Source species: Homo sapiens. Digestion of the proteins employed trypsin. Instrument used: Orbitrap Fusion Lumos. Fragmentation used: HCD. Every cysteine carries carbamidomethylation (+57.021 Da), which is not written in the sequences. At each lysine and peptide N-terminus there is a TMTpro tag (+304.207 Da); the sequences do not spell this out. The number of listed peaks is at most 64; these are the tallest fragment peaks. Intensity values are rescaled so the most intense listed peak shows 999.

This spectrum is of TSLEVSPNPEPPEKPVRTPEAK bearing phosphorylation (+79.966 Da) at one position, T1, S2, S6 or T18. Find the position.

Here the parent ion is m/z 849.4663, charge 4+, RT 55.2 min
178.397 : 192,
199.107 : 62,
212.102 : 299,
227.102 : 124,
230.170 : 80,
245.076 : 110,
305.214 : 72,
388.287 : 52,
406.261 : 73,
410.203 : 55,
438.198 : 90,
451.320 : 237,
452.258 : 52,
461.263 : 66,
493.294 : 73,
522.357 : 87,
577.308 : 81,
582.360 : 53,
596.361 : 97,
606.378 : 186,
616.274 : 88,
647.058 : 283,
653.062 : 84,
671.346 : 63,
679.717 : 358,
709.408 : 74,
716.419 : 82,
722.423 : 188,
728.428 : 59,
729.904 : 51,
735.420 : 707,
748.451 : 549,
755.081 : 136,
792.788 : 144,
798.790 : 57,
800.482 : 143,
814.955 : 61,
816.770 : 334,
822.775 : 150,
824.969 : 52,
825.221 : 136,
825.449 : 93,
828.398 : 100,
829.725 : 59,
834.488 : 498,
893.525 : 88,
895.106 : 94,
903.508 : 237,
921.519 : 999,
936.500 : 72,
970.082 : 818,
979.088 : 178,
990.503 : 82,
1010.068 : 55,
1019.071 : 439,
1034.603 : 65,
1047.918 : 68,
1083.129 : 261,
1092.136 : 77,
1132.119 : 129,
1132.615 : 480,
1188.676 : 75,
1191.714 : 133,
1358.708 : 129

Putting the modification on T18 matches b6 at 921.519, y12++ at 1019.071 and b8 at 1132.615; putting it on S6 does not. Judged by b4 at 735.420, b5 at 834.488 and b6 at 921.519, the fit is to T18 and not to S2. For b4 at 735.420, b5 at 834.488 and b6 at 921.519, T18 gives a match and placement on T1 gives none. Site: T18. Peptide: TSLEVSPNPEPPEKPVRT[Phospho]PEAK.

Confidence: 99%
Interpreted peaks:
* 199.107 = int PE-CO
* 212.102 = int PN
* 227.102 = int PE
* 305.214 = whole tag
* 406.261 = b1
* 438.198 = int PNPE
* 451.320 = y1
* 493.294 = b2
* 522.357 = y2
* 606.378 = b3
* 679.717 = y12+++
* 735.420 = b4
* 748.451 = y4
* 755.081 = y14+++
* 824.969 = precursor-H3PO4++++
* 825.221 = precursor-H3PO4++++ isotope
* 825.449 = y16+++
* 834.488 = b5
* 893.525 = a6
* 903.508 = b6-H2O
* 921.519 = b6
* 970.082 = y12-H3PO4++
* 1010.068 = y12-H2O++
* 1019.071 = y12++
* 1034.603 = y13-H3PO4++
* 1083.129 = y14-H3PO4++
* 1132.119 = y14++
* 1132.615 = b8
* 1188.676 = y16-H3PO4++
* 1358.708 = b10